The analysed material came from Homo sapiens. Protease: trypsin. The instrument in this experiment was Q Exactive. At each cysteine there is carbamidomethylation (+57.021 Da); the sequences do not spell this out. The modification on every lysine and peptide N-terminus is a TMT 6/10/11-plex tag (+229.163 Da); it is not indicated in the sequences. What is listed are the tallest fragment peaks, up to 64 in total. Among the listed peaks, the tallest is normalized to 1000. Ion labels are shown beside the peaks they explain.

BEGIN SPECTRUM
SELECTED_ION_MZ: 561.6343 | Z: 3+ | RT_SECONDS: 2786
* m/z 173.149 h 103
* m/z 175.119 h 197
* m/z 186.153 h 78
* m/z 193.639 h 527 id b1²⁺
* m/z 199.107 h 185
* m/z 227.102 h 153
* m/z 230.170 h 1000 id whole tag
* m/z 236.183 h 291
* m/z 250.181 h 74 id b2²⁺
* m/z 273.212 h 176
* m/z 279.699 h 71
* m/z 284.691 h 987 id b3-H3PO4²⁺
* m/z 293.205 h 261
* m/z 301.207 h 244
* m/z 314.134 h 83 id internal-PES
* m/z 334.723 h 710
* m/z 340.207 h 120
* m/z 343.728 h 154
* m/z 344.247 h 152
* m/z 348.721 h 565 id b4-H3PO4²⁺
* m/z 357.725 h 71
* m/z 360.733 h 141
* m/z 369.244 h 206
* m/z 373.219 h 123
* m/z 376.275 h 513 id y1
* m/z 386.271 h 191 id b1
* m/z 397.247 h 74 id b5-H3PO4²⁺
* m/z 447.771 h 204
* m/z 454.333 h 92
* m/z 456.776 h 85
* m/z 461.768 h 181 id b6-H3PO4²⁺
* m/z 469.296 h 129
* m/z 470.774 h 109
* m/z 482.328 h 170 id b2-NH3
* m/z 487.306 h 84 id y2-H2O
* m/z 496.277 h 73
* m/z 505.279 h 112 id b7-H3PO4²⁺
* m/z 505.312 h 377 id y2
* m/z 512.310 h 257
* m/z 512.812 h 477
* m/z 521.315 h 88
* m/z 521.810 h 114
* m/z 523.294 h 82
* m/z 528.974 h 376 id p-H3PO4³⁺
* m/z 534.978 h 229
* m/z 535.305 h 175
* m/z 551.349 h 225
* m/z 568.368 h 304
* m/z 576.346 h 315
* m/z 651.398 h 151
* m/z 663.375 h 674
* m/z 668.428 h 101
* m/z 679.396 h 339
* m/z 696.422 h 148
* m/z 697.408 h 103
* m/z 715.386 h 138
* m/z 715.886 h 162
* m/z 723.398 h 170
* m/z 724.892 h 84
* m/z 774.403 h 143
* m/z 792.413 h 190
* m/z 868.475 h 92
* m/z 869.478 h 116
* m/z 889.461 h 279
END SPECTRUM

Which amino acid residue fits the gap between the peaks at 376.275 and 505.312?
The gap comes to 129.037. The residue that fits is glutamate (E), residue mass 129.043.

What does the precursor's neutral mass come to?
The m/z less the proton mass (1.00728), all multiplied by 3, is 1681.881 Da.

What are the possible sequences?
RLS[+79.9663]QPESAEK (99%)

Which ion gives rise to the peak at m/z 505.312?
Ion: y2. m/z: 505.312. Corresponds to the last 2 residues (EK), charge 1+.

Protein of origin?
Apoptotic chromatin condensation inducer in the nucleus (ACIN1, Q9UKV3), residues 708 to 717.

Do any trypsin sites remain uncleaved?
1: after R1.

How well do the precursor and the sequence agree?
The m/z should be 561.6341 in theory, so the error is +0.3 ppm.